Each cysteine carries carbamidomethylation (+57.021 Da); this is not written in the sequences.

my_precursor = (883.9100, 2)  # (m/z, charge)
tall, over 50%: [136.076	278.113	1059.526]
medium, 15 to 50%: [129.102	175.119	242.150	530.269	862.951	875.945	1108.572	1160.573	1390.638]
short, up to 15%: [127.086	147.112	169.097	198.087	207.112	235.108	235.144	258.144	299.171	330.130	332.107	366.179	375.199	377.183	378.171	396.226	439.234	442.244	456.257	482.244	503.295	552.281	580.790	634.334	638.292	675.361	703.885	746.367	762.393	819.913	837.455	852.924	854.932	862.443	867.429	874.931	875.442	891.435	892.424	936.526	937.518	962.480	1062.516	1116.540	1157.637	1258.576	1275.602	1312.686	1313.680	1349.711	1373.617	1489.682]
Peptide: [+43.0058]-AYVDDTPAEQMKAER
Probability correct: 90%
Modifications: carbamylation on the N-terminus
Monoisotopic mass: 1765.7941 Da
Explained intensity: 57%
Bonds covered: 12 of 14
From protein: Bifunctional glutamate/proline--tRNA ligase (EPRS1, P07814)
Position in protein: 289-303
Measured neutral mass: 1765.805 Da
Matched peaks:
| m/z | ion |
|---|---|
| 175.119 | y1 |
| 375.199 | y3 |
| 503.295 | y4 |
| 634.334 | y5 |
| 762.393 | y6 |
| 891.435 | y7 |
| 962.480 | y8 |
| 1059.526 | y9 |
| 530.269 | y9++ |
| 1160.573 | y10 |
| 580.790 | y10++ |
| 1275.602 | y11 |
| 1390.638 | y12 |
| 1489.682 | y13 |
| 278.113 | b2 |
| 377.183 | b3 |
| 1258.576 | y11-NH3 |
| 169.097 | int PA |
| 330.130 | int VDD |
| 332.107 | int DDT |
| 136.076 | immonium Y |

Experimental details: The sample material stems from Homo sapiens. The sample: material: lung tissue; clinical group: lung squamous cell carcinoma tumor; method: label-free LC-MS/MS, Q Exactive, basic reversed-phase fractionation; fraction: bRPLC fraction 11. The protease here was trypsin. Fragmentation technique: HCD.